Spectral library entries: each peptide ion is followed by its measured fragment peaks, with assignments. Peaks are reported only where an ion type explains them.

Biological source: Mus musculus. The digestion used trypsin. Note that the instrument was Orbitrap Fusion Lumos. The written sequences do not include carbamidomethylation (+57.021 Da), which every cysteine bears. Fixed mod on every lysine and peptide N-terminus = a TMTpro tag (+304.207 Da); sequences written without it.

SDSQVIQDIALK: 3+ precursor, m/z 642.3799
(101.072 102) <immonium Q>
(198.089 30) <int. SQ-H2O>
(201.123 45) <int. DI-CO>
(216.099 27) <int. SQ>
(229.120 18) <int. DI>
(242.151 66) <int. IQ>
(244.094 158) <int. QD>
(300.156 23) <int. DIA>
(305.216 61) <whole tag>
(357.178 156) <int. IQD>
(392.247 40) <b_1>
(451.322 458) <y_1>
(507.275 155) <b_2>
(564.408 300) <y_2>
(576.296 47) <b_3-H2O>
(594.308 118) <b_3>
(635.443 347) <y_3>
(694.373 100) <a_4>
(704.360 73) <b_4-H2O>
(722.367 999) <b_4>
(748.529 74) <y_4>
(793.441 109) <a_5>
(804.409 22) <b_5-NH3>
(821.436 684) <b_5>
(863.554 63) <y_5>
(934.522 169) <b_6>
(991.619 21) <y_6>
(1177.606 65) <b_8>
ID confidence: firm

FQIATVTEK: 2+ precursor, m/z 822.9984
(120.081 217) <immonium F>
(305.217 498) <whole tag>
(424.289 282) <a_1>
(451.326 673) <y_1>
(452.288 576) <b_1>
(552.354 209) <a_2>
(580.350 999) <b_2>
(665.438 208) <a_3>
(681.411 435) <y_3>
(693.427 386) <b_3>
(764.470 514) <b_4>
(780.477 301) <y_4>
(847.497 222) <b_5-H2O>
(865.517 320) <b_5>
(881.530 380) <y_5>
(952.567 137) <y_6>
ID confidence: firm

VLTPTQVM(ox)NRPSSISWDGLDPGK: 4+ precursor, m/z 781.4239
(143.118 77) <int. GL-CO>
(159.092 281) <immonium W>
(171.114 40) <int. GL>
(185.093 75) <int. PS>
(246.124 39) <int. SW-CO>
(274.120 55) <int. SW>
(286.141 42) <int. DGL>
(303.202 689) <y_3 2+>
(305.215 125) <whole tag>
(327.167 36) <int. PTQ>
(360.716 62) <y_4 2+>
(376.289 111) <a_1>
(404.285 372) <b_1>
(451.324 252) <y_1>
(508.344 659) <y_2>
(517.369 245) <b_2>
(600.405 57) <b_3-H2O>
(605.397 999) <y_3>
(618.419 357) <b_3>
(720.424 174) <y_4>
(730.922 33) <b_10 2+>
(731.419 35) <b_10 2+ iso1>
(816.516 43) <b_5>
(866.482 97) <b_13 2+>
(923.016 72) <b_14 2+>
(944.575 61) <b_6>
(957.537 64) <b_15-H2O 2+>
(966.536 95) <b_15 2+>
(1117.080 37) <b_17 2+>
(1145.602 42) <b_18 2+>
ID confidence: good

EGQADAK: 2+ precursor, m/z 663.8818
(305.215 318) <whole tag>
(406.264 205) <a_1>
(434.260 486) <b_1>
(451.323 521) <y_1>
(491.280 207) <b_2>
(522.359 844) <y_2>
(591.346 164) <a_3>
(619.339 335) <b_3>
(637.392 276) <y_3>
(690.376 238) <b_4>
(708.424 270) <y_4>
(805.404 999) <b_5>
(876.444 346) <b_6>
(893.505 335) <y_6>
ID confidence: firm